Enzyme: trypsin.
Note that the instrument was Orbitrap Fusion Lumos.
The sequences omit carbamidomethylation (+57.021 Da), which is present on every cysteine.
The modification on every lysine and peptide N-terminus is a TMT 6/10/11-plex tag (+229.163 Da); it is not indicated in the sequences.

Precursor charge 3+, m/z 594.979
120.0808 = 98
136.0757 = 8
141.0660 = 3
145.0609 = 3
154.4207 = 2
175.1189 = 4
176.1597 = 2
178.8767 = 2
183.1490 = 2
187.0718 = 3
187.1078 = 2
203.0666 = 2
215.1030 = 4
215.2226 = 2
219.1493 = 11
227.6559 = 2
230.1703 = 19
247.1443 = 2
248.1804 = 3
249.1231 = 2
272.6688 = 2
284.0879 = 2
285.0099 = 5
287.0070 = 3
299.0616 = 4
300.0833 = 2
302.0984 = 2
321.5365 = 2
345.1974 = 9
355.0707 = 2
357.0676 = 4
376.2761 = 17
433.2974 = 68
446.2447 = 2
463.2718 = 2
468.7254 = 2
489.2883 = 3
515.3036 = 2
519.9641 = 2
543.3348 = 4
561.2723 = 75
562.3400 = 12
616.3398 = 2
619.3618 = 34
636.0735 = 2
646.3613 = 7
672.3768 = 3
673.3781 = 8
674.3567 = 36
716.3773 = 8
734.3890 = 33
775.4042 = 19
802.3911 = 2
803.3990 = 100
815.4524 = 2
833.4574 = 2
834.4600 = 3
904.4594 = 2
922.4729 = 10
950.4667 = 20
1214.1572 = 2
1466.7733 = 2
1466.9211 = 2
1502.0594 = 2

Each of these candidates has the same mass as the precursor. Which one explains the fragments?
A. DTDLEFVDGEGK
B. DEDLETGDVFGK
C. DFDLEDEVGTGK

It's A: DTDLEFVDGEGK.

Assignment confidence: very strong, 99%
Labelled peaks:
  120.0808 immonium F
  187.0718 int(GE)
  187.1078 int(VD-CO)
  215.1030 int(VD)
  219.1493 int(FV-CO)
  230.1703 tag ion
  247.1443 int(FV)
  272.6688 y3-H2O²⁺
  284.0879 int(DGE-H2O)
  302.0984 int(DGE)
  345.1974 b1
  376.2761 y1
  433.2974 y2
  446.2447 b2
  561.2723 b3
  562.3400 y3
  619.3618 y4
  646.3613 a4
  674.3567 b4
  716.3773 y5-H2O
  734.3890 y5
  775.4042 a5
  803.3990 b5
  815.4524 y6-H2O
  833.4574 y6
  922.4729 a6
  950.4667 b6